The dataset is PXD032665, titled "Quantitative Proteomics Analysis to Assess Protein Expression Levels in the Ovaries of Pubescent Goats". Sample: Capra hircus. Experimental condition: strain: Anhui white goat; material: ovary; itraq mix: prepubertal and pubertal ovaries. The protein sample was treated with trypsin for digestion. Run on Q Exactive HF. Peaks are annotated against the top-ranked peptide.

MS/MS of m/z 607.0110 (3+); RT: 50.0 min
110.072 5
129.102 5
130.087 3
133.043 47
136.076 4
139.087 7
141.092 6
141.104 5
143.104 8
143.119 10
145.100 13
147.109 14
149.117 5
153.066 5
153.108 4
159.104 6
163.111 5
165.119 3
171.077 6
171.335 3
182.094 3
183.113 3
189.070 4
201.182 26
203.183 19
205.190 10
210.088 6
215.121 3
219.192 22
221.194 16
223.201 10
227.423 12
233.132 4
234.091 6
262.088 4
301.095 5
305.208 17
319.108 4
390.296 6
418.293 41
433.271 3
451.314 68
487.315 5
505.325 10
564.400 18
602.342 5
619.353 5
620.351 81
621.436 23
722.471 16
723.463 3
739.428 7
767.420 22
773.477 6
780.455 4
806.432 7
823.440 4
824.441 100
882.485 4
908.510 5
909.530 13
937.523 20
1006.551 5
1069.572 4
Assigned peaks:
| m/z | ion |
|---|---|
| 451.314 | y1 |
| 564.400 | y2 |
| 722.471 | y4 |
| 418.293 | b1 |
| 505.325 | b2 |
| 620.351 | b3 |
| 767.420 | b4 |
| 824.441 | b5 |
| 937.523 | b6 |
| 487.315 | b2-H2O |
| 602.342 | b3-H2O |
| 806.432 | b5-H2O |
| 390.296 | a1 |
| 739.428 | a4 |
| 909.530 | a6 |
| 133.043 | imm. C(cam) |
Candidates:
1. (+304.21)-LSDFGLC(+57.02)TGLK(+304.21) (prob. 0.99)
Formula: C67[13C]14H135N19[15N]2O23S | Theoretical neutral mass: 1818.0171 Da | Mass error: -3.2 ppm | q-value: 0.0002 | Order taken from the database: T8-G9